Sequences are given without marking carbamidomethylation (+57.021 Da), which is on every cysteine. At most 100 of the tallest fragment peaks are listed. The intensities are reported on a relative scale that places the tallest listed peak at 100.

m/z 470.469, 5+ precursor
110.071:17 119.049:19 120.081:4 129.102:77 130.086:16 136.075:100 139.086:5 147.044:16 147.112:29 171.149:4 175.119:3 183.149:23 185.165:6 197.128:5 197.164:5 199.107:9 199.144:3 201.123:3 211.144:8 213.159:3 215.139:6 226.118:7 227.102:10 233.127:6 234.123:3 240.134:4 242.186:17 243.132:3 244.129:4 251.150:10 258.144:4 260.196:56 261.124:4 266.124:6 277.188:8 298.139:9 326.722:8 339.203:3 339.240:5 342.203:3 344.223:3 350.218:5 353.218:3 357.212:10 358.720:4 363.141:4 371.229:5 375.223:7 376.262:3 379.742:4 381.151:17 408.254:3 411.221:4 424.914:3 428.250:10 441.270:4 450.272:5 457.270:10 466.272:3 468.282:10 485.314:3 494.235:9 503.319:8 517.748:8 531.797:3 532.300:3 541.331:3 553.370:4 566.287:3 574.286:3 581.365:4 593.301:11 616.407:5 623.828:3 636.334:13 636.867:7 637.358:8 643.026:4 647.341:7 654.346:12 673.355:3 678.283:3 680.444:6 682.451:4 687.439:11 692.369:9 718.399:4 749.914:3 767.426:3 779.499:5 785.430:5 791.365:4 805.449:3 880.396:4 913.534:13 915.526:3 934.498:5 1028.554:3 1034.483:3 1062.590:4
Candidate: YPLKEIVVIHQDPEALKDIK (secure)
Molecular formula: C109H178N26O31 | Calculated monoisotopic mass: 2347.3151 Da | Matched intensity: 58% | Bond coverage: 10 of 19 | From protein: Isoleucine--tRNA ligase, cytoplasmic (IARS1, P41252) | Residues: 845-864 | Order not shown by the fragments: Y1-P2, L3-I9, H10-Q11, P13-E14
Assigned peaks:
110.071: imm. H
129.102: y1-H2O+
130.086: y1-NH3+
136.075: imm. Y
147.112: y1+
233.127: a2+
242.186: y2-H2O+
260.196: y2+
261.124: b2+
298.139: int. PEA
339.240: int. PLK
342.203: int. EIV
344.223: y6++
350.218: int. VIH
353.218: int. LKE-H2O
357.212: y3-H2O+
371.229: int. LKE
375.223: y3+
381.151: int. HQD
411.221: int. PEAL
428.250: int. ALKD
441.270: int. EIVV
457.270: y8++
468.282: int. PLKE
494.235: int. IHQD
503.319: y4+
581.365: int. PLKEI
616.407: y5+
647.341: y11++
654.346: int. PEALKD
687.439: y6+
718.399: b12++
913.534: y8+
1028.554: y9+

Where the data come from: The sample material stems from Homo sapiens. The proteins had been digested by trypsin. Dissociation method: HCD.